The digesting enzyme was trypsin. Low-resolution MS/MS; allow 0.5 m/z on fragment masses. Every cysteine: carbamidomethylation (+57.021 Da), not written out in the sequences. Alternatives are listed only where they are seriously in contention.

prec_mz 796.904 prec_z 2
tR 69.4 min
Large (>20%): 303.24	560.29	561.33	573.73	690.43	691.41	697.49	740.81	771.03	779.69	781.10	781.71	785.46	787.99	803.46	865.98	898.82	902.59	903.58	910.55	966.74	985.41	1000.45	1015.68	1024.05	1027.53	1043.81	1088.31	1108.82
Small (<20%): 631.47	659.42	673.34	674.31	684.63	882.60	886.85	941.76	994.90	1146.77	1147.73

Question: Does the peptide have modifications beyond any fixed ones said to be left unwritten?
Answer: No, nothing to report.

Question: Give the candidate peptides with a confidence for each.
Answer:
- LSMDMLVLEEEKR (prob. 0.99)

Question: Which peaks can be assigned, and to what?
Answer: 902.59 y7 | 787.99 p-H2O^2 | 690.43 y5 | 561.33 y4 | 1015.68 y8 | 803.46 y6 | 303.24 y2 | 691.41 b6 | 560.29 b5-H2O | 1146.77 y9 | 631.47 y10^2 | 673.34 b6-H2O | 1147.73 y9+i